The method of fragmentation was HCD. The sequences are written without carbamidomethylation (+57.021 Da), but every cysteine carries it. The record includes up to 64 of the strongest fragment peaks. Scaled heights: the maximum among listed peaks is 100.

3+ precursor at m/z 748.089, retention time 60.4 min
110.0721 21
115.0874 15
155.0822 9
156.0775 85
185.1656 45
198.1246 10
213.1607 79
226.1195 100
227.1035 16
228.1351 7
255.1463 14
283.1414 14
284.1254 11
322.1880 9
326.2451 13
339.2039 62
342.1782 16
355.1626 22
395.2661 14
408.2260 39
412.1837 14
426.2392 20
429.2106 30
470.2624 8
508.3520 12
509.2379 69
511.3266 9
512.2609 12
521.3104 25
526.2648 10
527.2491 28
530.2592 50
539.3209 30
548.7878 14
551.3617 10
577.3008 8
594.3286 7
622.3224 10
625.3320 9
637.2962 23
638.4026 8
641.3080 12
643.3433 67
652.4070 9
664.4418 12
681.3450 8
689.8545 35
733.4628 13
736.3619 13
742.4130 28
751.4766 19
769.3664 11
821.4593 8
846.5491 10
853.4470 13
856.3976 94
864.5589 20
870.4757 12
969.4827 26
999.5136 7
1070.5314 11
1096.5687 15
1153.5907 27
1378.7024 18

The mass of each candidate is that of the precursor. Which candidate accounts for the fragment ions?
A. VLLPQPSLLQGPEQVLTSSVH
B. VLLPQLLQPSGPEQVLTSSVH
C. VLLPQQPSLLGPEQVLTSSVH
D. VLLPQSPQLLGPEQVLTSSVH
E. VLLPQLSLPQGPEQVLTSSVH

Candidate E, VLLPQLSLPQGPEQVLTSSVH. Counting the matched b and y ions gives 16 for A, 17 for B, 16 for C, 16 for D and 21 for E.

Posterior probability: 99%
Fragment ions:
156.0775 → y1
255.1463 → y2
342.1782 → y3
429.2106 → y4
530.2592 → y5
643.3433 → y6
742.4130 → y7
870.4757 → y8
999.5136 → y9
1096.5687 → y10
548.7878 → y10++
1153.5907 → y11
577.3008 → y11++
1378.7024 → y13
689.8545 → y13++
213.1607 → b2
326.2451 → b3
551.3617 → b5
664.4418 → b6
751.4766 → b7
864.5589 → b8
625.3320 → y6-H2O
853.4470 → y8-NH3
681.3450 → y13-NH3++
733.4628 → b7-H2O
846.5491 → b8-H2O
185.1656 → a2
155.0822 → internal-GP
198.1246 → internal-PQ-CO
226.1195 → internal-PQ
227.1035 → internal-PE
228.1351 → internal-QV
283.1414 → internal-PQG
284.1254 → internal-GPE
339.2039 → internal-LPQ
355.1626 → internal-PEQ
412.1837 → internal-QGPE
426.2392 → internal-PQLS
470.2624 → internal-EQVL
509.2379 → internal-PQGPE
539.3209 → internal-PQLSL
637.2962 → internal-PQGPEQ
110.0721 → immonium H